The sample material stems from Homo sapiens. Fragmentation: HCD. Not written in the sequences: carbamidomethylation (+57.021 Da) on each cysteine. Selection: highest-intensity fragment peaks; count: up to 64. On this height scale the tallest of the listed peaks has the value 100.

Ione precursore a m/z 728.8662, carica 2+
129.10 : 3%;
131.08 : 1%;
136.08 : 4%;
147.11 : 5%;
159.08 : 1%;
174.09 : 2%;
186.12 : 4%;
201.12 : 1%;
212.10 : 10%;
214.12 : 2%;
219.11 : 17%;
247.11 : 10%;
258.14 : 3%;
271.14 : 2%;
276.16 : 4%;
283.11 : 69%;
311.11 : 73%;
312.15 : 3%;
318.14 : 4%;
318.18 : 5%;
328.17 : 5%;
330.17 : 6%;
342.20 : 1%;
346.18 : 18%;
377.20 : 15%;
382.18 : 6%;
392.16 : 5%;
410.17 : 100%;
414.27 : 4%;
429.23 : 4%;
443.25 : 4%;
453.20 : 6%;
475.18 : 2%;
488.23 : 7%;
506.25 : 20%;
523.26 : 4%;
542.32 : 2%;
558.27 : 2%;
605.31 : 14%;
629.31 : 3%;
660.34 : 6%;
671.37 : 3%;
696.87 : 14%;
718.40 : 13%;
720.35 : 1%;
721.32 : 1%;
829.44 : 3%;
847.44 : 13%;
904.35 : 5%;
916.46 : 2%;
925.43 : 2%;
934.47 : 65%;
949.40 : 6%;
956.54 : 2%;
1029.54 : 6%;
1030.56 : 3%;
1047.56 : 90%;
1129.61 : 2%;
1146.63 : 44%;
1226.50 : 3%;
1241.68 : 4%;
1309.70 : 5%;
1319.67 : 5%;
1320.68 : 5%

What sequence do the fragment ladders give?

Precursor m/z 728.8662, charge 2+, neutral mass 1455.718 Da.

y series read C-terminus first; origin at water plus a proton (19.018):
y1 147.11: +128.09 = K
y2 276.16: +129.05 = E
y3 377.20: +101.04 = T
y4 506.25: +129.05 = E
y5 605.31: +99.06 = V
y6 718.40: +113.09 = L/I
y7 847.44: +129.04 = E
y8 934.47: +87.03 = S
y9 1047.56: +113.09 = L/I
y10 1146.63: +99.07 = V
y11 1309.70: +163.07 = Y
Gap between the last y ion and the whole peptide (MH+): 147.03 = M(+15.99)

Take a proton (1.007) as the start and read the b series from the N-terminus:
b2 311.11: +310.10 = a mass that would fit M(+15.99) + Y
b3 410.17: +99.06 = V
b4 523.26: +113.09 = L/I

Match: M(ox)YVLSELVETEK, calculated mass 1455.717 Da. The masses do not tell L from I, so that choice is not read from the ladders.

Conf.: high
Fragment assignments:
* 129.10 = y1-H2O
* 136.08 = imm(Y)
* 147.11 = y1
* 201.12 = LS internal
* 247.11 = b2-CH4SO
* 258.14 = y2-H2O
* 276.16 = y2
* 283.11 = a2
* 311.11 = b2
* 330.17 = LSE internal
* 346.18 = b3-CH4SO
* 377.20 = y3
* 382.18 = a3
* 392.16 = b3-H2O
* 410.17 = b3
* 429.23 = VLSE internal
* 443.25 = LSEL internal
* 488.23 = y4-H2O
* 506.25 = y4
* 523.26 = b4
* 605.31 = y5
* 696.87 = parent-CH4SO(2+)
* 718.40 = y6
* 720.35 = parent-NH3(2+)
* 721.32 = b6-H2O
* 829.44 = y7-H2O
* 847.44 = y7
* 916.46 = y8-H2O
* 934.47 = y8
* 1029.54 = y9-H2O
* 1047.56 = y9
* 1129.61 = y10-NH3
* 1146.63 = y10
* 1309.70 = y11